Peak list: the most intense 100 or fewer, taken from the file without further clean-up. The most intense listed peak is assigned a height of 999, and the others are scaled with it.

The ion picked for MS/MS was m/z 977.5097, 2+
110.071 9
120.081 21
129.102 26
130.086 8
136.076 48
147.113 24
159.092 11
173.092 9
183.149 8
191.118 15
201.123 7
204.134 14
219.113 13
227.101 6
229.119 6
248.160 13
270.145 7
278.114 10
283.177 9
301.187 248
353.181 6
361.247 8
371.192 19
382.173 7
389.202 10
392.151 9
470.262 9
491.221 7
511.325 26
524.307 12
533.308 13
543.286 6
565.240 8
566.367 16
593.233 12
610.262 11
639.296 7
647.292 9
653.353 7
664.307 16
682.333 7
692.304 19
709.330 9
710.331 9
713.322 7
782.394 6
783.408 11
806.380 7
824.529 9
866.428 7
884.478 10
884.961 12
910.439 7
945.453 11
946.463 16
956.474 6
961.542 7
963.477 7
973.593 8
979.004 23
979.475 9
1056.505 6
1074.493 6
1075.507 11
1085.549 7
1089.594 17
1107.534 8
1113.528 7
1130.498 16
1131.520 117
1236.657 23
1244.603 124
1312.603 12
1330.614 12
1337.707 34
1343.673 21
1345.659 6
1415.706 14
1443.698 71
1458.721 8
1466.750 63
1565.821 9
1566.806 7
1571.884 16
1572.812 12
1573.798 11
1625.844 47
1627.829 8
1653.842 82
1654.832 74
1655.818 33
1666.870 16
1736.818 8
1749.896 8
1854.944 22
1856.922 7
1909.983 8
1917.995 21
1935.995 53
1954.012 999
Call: VSTTVETFQDLSLPIPGK with a sodium ion in place of a proton (+21.982 Da) (unlocalised)
Confidence: probable
Other possibilities: none in contention
From protein: Ubiquitin carboxyl-terminal hydrolase 20 (USP20, Q9Y2K6)
Position in protein: 465-482
Species: Homo sapiens
Annotated peaks:
147.113,y1
204.134,y2
301.187,y3
511.325,y5
824.529,y8
961.542,y9
1089.594,y10
1236.657,y11
1337.707,y12
1466.750,y13
1565.821,y14
783.408,y14²⁺
1666.870,y15
1854.944,y17
389.202,b4
1130.498,b10
1330.614,b12
1443.698,b13
1653.842,b15
129.102,y1-H2O
130.086,y1-NH3
283.177,y3-H2O
1749.896,y16-H2O
270.145,b3-H2O
371.192,b4-H2O
470.262,b5-H2O
1312.603,b12-H2O
1415.706,a13
1625.844,a15
1954.012,precursor
120.081,immonium F
1654.832,b15 M+1

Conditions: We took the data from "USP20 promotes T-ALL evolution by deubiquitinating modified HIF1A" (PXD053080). The sample was taken from Homo sapiens. Sample conditions: material: cell lysate immunoprecipitate; genotype: USP20-Flag overexpression; treatment: anti-Flag (USP20-Flag) pull-down. The enzyme used for digestion was trypsin. Mass spectrometer used: Orbitrap Exploris 480. Charge deconvolution was applied to those fragments whose charge was readable.